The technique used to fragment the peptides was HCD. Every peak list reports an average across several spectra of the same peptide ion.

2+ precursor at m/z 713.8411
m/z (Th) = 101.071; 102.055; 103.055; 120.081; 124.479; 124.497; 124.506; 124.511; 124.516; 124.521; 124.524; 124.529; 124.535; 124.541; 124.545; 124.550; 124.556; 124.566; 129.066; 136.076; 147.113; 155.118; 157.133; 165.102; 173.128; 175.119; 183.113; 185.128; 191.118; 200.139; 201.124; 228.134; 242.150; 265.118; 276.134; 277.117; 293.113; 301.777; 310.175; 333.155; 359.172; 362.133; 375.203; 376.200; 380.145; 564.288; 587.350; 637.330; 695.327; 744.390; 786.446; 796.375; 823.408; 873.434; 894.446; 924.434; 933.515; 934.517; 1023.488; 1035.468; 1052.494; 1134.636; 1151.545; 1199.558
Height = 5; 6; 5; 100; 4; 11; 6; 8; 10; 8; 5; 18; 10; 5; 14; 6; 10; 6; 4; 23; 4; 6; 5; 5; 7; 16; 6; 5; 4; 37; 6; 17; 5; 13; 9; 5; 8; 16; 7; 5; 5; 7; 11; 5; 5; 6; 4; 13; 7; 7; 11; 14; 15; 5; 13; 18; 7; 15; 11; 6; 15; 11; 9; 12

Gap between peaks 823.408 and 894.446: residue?
Spacing 71.038 -> alanine (A), residue mass 71.037.

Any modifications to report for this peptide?
None to report.

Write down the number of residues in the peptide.
A total of 13 residues.

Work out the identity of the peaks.
120.081 -> imm. F | 136.076 -> imm. Y | 175.119 -> y1 | 823.408 -> y6 | 894.446 -> y7 | 637.330 -> y5 | 1023.488 -> y8 | 1151.545 -> y10 | 276.134 -> b3 | 102.055 -> imm. E | 101.071 -> a2 | 333.155 -> b4 | 129.066 -> b2

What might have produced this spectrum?
AGFGAEAWGEYLR
Match confidence: 99%

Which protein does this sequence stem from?
Uncharacterized protein YchO (ychO, P39165), residues 190 to 202.

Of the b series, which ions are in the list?
b2, b3 and b4.

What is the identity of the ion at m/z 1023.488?
m/z 1023.488 is labelled y8, which refers to the last 8 residues (EAWGEYLR), charge 1+.